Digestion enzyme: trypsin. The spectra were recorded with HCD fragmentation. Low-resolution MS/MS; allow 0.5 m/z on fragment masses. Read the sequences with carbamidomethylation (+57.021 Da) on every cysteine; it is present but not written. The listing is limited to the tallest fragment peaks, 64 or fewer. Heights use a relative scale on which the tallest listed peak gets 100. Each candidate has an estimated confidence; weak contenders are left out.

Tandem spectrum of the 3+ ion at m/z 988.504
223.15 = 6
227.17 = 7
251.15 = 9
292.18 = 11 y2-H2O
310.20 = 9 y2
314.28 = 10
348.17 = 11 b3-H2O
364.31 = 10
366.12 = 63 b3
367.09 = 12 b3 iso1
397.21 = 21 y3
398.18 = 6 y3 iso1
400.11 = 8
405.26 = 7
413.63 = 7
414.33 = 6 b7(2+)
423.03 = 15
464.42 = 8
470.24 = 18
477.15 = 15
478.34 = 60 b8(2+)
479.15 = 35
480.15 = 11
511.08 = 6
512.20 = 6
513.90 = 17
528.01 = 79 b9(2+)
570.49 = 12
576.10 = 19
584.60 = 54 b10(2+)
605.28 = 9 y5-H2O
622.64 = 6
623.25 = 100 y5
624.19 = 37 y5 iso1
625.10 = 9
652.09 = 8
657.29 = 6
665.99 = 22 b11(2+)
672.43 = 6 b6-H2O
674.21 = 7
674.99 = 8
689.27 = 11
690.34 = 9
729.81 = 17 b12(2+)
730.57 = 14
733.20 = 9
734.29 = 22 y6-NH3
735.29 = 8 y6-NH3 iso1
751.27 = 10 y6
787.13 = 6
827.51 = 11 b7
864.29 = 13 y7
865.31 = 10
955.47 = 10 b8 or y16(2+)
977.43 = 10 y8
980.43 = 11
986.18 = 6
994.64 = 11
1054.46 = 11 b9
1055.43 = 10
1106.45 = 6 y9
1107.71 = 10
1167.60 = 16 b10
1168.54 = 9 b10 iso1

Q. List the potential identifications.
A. DLHLPNHQVLYQLGNDELLQPESYK
Confidence in the match: high

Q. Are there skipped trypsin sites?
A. No site was missed.

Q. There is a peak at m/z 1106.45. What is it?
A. For m/z 1106.45, the assignment is y9: the last 9 residues (ELLQPESYK), charge 1+.

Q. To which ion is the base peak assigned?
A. That's y5 at m/z 623.25, in other words the last 5 residues (PESYK), charge 1+.

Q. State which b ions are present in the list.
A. b3, b7, b8, b9, b10, b11 and b12.